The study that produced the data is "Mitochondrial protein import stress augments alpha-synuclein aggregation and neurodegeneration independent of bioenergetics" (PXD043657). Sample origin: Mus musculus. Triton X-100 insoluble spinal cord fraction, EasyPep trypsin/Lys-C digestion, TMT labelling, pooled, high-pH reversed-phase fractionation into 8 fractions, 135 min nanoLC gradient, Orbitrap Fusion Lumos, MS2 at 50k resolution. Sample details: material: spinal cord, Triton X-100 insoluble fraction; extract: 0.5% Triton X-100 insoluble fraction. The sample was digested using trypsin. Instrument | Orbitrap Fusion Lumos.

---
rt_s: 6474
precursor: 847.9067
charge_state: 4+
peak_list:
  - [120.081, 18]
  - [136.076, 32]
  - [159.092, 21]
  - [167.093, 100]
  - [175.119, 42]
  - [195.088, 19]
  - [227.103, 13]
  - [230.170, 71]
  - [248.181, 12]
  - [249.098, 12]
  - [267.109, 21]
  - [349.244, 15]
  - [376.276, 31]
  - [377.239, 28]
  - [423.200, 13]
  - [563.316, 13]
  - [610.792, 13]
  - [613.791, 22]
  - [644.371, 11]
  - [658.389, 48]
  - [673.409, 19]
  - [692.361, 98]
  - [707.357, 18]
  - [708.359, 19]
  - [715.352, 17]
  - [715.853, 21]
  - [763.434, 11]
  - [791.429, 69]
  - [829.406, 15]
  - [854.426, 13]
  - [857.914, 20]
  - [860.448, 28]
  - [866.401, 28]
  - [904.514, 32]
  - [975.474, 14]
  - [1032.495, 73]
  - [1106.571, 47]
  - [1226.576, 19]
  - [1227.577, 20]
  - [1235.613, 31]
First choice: (+229.16)-FWEVISDEHGIDPTGSYH(+57.02)GDSDLQLER
Certainty: good, 90%
Close rivals: -
Modified residues: a TMT 6/10/11-plex tag on the N-terminus and carbamidomethylation on H18
Calculated monoisotopic mass: 3387.5847 Da
Share of listed intensity explained: 85%
Backbone bonds with an ion: 15 of 26
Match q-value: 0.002
Residues whose order the peaks leave open: S6-D7, H9-G10, I11-D12, P13-Y17, S21-D22, L23-E26
What each peak is: Imm-F = 120.08; Imm-Y = 136.08; Imm-W = 159.09; int(HG-CO) = 167.09; y1 = 175.12; int(HG) = 195.09; whole tag = 230.17; int(EH-H2O) = 249.10; int(EH) = 267.11; a1 = 349.24; b1 = 377.24; int(HGID) = 423.20; b2 = 563.32; y10++ = 613.79; y5 = 658.39; b3 = 692.36; b10++ = 715.35; b10++ M+1 = 715.85; a4 = 763.43; b4 = 791.43; b12++ = 829.41; y7 = 860.45; y15++ = 866.40; b5 = 904.51; y8 = 975.47; y9 = 1032.50; b7 = 1106.57; y10 = 1226.58; y10 M+1 = 1227.58; b8 = 1235.61